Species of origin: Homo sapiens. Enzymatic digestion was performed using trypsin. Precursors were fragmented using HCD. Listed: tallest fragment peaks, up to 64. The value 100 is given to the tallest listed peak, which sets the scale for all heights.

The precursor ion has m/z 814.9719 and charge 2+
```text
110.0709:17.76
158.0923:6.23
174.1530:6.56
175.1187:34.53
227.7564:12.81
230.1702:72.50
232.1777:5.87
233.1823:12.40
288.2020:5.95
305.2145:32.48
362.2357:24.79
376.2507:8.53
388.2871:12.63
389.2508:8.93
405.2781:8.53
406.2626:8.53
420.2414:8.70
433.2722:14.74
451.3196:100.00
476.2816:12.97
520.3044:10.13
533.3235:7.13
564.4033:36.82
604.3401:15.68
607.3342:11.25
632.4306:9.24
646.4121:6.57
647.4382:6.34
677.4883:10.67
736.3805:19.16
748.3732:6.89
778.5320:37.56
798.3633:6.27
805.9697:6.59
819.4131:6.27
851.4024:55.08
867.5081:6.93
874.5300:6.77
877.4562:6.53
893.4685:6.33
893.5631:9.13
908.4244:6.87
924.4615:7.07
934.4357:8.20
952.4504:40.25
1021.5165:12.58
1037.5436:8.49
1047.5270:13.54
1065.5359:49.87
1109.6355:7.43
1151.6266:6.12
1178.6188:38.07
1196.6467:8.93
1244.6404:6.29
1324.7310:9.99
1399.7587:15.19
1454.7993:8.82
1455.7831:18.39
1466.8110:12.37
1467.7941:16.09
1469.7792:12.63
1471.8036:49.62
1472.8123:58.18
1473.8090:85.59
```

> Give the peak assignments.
{"451.3196": "y1", "564.4033": "y2", "677.4883": "y3", "778.5320": "y4", "893.5631": "y5", "1109.6355": "y7", "362.2357": "b1", "433.2722": "b2", "520.3044": "b3", "607.3342": "b4", "736.3805": "b5", "851.4024": "b6", "952.4504": "b7", "1065.5359": "b8", "1178.6188": "b9", "934.4357": "b7-H2O", "1047.5270": "b8-H2O", "405.2781": "a2", "924.4615": "a7", "1037.5436": "a8", "805.9697": "parent-H2O(2+)", "305.2145": "intact tag"}

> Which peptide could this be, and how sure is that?
1. (tmtpro)-GASSEDTLLK(tmtpro), 99%

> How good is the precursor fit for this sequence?
The error is +0.9 ppm relative to the theoretical m/z of 814.9712.